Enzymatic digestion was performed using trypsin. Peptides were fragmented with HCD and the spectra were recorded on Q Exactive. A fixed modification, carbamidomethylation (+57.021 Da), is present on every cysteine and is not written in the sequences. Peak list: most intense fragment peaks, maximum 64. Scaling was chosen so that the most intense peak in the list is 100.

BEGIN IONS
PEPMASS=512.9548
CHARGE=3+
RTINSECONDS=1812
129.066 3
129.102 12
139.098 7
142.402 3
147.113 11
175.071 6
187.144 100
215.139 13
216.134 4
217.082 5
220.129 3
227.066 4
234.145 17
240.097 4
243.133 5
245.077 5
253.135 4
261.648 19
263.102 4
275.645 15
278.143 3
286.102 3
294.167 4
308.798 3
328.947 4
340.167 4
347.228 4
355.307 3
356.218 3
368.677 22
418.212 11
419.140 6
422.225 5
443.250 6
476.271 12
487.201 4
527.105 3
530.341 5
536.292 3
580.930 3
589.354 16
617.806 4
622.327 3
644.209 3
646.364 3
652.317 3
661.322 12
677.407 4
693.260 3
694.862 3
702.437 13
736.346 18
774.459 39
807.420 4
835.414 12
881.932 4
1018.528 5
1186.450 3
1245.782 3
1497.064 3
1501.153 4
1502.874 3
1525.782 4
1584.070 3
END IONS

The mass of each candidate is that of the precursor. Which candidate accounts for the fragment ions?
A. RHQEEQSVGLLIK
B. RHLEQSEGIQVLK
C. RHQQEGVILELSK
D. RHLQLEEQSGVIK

RHQQEGVILELSK, option C.

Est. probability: 0.99
Matched peaks: b6++ = 368.68 | b6 = 736.35 | y2 = 234.15 | y5 = 589.35 | b4++ = 275.65 | y6 = 702.44 | b5-H2O = 661.32 | y1-H2O = 129.10 | y4 = 476.27 | b7 = 835.41 | y1 = 147.11 | b7++ = 418.21 | internal LELS = 443.25 | b3 = 422.23 | a7 = 807.42 | y3 = 347.23 | b2 = 294.17 | y2-H2O = 216.13 | b5++ = 340.17 | internal ILE = 356.22